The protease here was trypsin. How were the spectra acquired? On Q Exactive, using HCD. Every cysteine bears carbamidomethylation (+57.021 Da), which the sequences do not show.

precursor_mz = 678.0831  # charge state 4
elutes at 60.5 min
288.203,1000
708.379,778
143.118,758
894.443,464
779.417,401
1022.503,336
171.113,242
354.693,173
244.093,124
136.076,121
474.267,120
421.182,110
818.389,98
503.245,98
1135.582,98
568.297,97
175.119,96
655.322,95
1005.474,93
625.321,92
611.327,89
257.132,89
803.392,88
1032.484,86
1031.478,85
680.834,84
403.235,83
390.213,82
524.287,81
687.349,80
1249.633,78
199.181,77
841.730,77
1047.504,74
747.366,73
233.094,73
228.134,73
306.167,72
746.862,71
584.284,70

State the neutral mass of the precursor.
The value is 2708.303 Da, the product of (m/z − 1.00728) and 4.

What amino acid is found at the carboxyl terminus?
R = arginine.

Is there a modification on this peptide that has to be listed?
No reportable modification.

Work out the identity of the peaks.
y2+ 288.203, y6+ 708.379, a2+ 143.118, y8+ 894.443, y7+ 779.417, y9+ 1022.503, b2+ 171.113, y6++ 354.693, internal-QD 244.093, imm Y 136.076, y4+ 474.267, internal-DAPH 421.182, y9-NH3++ 503.245, y10+ 1135.582, y10++ 568.297, y1+ 175.119, y9-NH3+ 1005.474, y11++ 625.321, y5+ 611.327, y21+++ 803.392, y12-NH3++ 680.834, y3+ 403.235, y7++ 390.213, y11+ 1249.633, y13++ M+1 747.366, internal-MT 233.094, internal-NL 228.134, y5++ 306.167, y13++ 746.862

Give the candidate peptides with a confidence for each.
#1 GLMTTIHAYTQDQNLQDAPHADLR	0.99

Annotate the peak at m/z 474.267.
m/z 474.267 is y4+: the last 4 residues (ADLR), charge 1+.

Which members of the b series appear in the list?
b2.

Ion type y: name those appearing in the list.
y1, y2, y3, y4, y5, y6, y7, y8, y9, y10, y11, y13 and y21.